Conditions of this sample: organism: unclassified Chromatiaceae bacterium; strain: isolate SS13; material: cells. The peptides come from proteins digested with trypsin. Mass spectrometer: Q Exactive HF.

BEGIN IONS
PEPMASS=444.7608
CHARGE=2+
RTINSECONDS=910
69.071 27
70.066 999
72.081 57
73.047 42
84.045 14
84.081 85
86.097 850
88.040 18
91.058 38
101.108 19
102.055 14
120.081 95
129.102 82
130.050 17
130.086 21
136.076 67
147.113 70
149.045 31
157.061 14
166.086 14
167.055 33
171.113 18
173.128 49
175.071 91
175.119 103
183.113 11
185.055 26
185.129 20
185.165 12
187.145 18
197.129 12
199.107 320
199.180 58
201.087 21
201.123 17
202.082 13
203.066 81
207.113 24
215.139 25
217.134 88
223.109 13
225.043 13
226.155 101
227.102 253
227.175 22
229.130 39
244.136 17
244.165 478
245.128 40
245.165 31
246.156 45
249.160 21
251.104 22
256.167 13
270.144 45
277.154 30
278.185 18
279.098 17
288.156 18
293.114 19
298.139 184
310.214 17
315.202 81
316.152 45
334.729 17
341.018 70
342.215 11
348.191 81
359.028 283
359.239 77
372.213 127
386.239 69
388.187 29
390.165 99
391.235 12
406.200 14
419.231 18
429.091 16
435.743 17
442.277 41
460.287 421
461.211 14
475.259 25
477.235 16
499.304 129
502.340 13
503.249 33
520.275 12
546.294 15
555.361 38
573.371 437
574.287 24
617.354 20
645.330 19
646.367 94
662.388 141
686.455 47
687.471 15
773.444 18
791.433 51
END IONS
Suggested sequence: DSILTLAR [0.75] / DSILTIAR [0.20]
Fragment matches, taking the likeliest candidate: 175.119: y1; 246.156: y2; 359.239: y3; 460.287: y4; 573.371: y5; 686.455: y6; 203.066: b2; 316.152: b3; 229.130: y2-NH3; 342.215: y3-NH3; 442.277: y4-H2O; 555.361: y5-H2O; 278.185: y5-H2O²⁺; 334.729: y6-H2O²⁺; 185.055: b2-H2O; 298.139: b3-H2O; 88.040: a1; 175.071: a2; 288.156: a3; 86.097: Imm-L/I